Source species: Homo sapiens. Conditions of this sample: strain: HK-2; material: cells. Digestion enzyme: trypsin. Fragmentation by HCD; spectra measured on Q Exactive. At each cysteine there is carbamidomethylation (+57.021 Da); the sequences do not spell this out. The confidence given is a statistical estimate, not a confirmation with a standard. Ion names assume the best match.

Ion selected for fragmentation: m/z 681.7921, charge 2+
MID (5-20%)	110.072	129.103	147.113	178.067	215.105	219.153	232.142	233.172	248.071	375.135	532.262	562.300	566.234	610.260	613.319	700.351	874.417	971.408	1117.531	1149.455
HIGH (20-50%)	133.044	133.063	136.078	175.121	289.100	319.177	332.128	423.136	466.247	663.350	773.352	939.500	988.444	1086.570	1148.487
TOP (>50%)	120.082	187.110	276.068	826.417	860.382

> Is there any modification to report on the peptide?
Modifications to report: none.

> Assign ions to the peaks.
120.08 immonium F, 133.04 immonium C(cam), 175.12 y1, 187.11 a2, 215.11 b2, 232.14 y2, 319.18 y3, 375.14 b3, 466.25 y4, 566.23 y9-NH3++, 613.32 y5, 773.35 y6, 860.38 y7, 971.41 y8-NH3, 988.44 y8, 1148.49 y9

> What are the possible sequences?
DVCQSCFFSGR (confident)

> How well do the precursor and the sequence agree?
That is an error of +15.0 ppm, since the calculated m/z is 681.7819.